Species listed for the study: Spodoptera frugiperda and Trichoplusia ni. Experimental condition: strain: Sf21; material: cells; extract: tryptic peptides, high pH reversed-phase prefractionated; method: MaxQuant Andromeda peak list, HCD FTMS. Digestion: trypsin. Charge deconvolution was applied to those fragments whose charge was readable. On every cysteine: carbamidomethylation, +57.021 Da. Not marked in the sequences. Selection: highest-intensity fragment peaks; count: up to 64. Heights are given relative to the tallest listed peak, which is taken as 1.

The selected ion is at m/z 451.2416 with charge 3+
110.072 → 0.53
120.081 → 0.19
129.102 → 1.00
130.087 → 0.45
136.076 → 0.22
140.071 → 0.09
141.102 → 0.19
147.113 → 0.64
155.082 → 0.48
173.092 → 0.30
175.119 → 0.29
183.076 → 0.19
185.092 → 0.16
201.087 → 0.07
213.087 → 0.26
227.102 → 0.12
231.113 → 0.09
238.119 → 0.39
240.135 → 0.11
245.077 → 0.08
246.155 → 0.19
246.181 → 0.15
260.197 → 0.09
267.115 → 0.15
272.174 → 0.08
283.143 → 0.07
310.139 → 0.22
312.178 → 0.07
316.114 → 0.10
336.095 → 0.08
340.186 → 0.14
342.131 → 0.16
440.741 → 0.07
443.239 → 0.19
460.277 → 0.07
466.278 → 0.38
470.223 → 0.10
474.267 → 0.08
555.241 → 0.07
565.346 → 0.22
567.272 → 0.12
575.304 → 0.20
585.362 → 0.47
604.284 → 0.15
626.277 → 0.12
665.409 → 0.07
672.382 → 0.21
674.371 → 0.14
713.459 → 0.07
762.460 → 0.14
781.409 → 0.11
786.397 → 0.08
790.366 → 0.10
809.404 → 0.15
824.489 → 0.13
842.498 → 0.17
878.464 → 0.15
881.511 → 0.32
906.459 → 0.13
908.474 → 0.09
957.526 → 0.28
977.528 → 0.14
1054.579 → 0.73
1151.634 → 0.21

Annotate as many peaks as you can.
129.10: y1-H2O; 130.09: y1-NH3; 147.11: y1; 173.09: a2; 183.08: b2-H2O; 201.09: b2; 246.18: y2; 310.14: PPN(+0.98) internal; 340.19: PEI internal; 342.13: PN(+0.98)E internal; 470.22: PN(+0.98)EK internal; 585.36: y5; 713.46: y6; 824.49: y7-H2O; 842.50: y7; 957.53: y8; 1054.58: y9; 1151.63: y10

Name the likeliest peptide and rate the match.
EAPPN(+0.98)EKPEIVK, 99%

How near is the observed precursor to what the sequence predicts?
-0.1 ppm, based on a calculated m/z of 451.2416.

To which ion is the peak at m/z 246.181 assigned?
m/z 246.181, ion y2, the last 2 residues (VK), charge 1+.